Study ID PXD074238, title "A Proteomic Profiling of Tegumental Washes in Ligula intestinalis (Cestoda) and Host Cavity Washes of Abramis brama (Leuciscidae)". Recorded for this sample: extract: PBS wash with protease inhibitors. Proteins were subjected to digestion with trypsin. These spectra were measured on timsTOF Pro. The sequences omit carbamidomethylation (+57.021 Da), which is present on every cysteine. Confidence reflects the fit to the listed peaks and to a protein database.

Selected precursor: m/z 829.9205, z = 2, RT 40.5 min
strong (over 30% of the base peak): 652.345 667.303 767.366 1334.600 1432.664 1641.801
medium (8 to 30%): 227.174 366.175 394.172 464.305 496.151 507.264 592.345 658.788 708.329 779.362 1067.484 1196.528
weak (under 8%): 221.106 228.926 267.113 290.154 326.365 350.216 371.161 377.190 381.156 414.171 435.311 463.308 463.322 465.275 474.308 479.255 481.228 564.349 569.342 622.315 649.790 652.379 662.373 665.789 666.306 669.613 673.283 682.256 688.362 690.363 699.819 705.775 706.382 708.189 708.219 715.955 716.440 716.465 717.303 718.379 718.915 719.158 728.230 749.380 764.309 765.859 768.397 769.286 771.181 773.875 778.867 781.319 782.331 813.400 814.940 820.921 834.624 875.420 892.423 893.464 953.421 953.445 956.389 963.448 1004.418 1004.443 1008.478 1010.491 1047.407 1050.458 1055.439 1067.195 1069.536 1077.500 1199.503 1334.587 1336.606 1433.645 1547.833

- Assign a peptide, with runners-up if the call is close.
  IIVHENWDSYNIR, probability 99%

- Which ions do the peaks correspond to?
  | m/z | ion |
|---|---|
| 227.174 | b2 |
| 350.216 | int. IVH |
| 366.175 | int. VHE |
| 463.308 | b4 |
| 564.349 | a5 |
| 592.345 | b5 |
| 652.345 | y5 |
| 658.788 | y10-17^2+ |
| 667.303 | y10^2+ |
| 706.382 | b6 |
| 708.329 | y11-17^2+ |
| 767.366 | y6 |
| 820.921 | prec-18^2+ |
| 953.445 | y7 |
| 1050.458 | y8-17 |
| 1067.484 | y8 |
| 1077.500 | b9-17 |
| 1196.528 | y9 |
| 1432.664 | y11 |

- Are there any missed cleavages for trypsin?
  Missed cleavages: none.

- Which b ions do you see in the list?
  b2, b4, b5 and b6.